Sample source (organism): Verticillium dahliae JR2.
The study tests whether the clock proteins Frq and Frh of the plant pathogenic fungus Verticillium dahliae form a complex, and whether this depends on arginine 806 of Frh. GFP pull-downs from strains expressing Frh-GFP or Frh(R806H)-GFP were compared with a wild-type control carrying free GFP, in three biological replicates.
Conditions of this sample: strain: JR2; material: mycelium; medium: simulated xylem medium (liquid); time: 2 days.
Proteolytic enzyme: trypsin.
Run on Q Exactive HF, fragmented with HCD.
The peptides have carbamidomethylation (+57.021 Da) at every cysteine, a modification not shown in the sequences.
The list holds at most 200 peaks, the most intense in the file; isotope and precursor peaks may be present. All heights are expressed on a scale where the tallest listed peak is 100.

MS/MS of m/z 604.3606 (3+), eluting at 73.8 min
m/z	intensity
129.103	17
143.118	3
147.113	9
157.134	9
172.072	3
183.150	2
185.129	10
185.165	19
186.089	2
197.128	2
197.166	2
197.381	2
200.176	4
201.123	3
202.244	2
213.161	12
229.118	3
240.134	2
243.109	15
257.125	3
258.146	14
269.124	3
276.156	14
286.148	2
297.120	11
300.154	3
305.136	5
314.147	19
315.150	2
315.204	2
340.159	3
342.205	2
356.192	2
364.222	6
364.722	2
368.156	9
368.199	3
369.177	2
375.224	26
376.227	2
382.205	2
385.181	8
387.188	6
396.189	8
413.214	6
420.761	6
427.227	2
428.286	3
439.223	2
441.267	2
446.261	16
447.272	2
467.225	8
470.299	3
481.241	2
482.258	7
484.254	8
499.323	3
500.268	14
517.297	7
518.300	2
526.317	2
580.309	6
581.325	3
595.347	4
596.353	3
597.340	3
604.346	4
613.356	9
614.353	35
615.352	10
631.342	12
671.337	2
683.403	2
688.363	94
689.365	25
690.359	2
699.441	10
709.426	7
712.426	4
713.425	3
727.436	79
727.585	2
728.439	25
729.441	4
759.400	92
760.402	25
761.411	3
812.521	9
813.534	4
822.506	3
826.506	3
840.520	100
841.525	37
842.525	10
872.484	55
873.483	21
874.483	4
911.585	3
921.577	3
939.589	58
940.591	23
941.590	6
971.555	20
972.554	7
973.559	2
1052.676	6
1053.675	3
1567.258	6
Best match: KVSLADLIVLAGNAAVEK, firm, 99%
Mods: none; Matched intensity: 86%; Protein's organism: Verticillium dahliae; Precursor neutral mass: 1810.060 Da; Order not shown by the fragments: K1-S3
Assignments:
y1-H2O: 129.103
y1: 147.113
internal LA-CO: 157.134
internal GN: 172.072
internal LA: 185.129
internal IV-CO: 185.165
internal NA: 186.089
a2: 200.176
internal SL: 201.123
internal IV: 213.161
internal DL: 229.118
internal AGN: 243.109
internal NAA: 257.125
y2-H2O: 258.146
y2: 276.156
internal LAD: 300.154
internal AGNA: 314.147
internal AGNA iso1: 315.150
b3: 315.204
internal DLI: 342.205
internal LAGN: 356.192
b7(2+): 364.222
b7(2+) iso1: 364.722
y3: 375.224
y3 iso1: 376.227
internal SLAD: 387.188
b8(2+): 420.761
b4: 428.286
y4: 446.261
b9(2+): 470.299
b5: 499.323
y5-NH3: 500.268
y5: 517.297
y5 iso1: 518.300
b6: 614.353
b6 iso1: 615.352
y6: 631.342
y7-NH3: 671.337
b14(2+): 683.403
y7: 688.363
y7 iso1: 689.365
a7: 699.441
b7-H2O: 709.426
b7: 727.436
b7 iso1: 728.439
b7 iso2: 729.441
y8: 759.400
y8 iso1: 760.402
y8 iso2: 761.411
a8: 812.521
b8-H2O: 822.506
b8: 840.520
b8 iso1: 841.525
b8 iso2: 842.525
y9: 872.484
y9 iso1: 873.483
y9 iso2: 874.483
b9-H2O: 921.577
b9: 939.589
b9 iso1: 940.591
b9 iso2: 941.590
y10: 971.555
y10 iso1: 972.554
y10 iso2: 973.559
b10: 1052.676
b10 iso1: 1053.675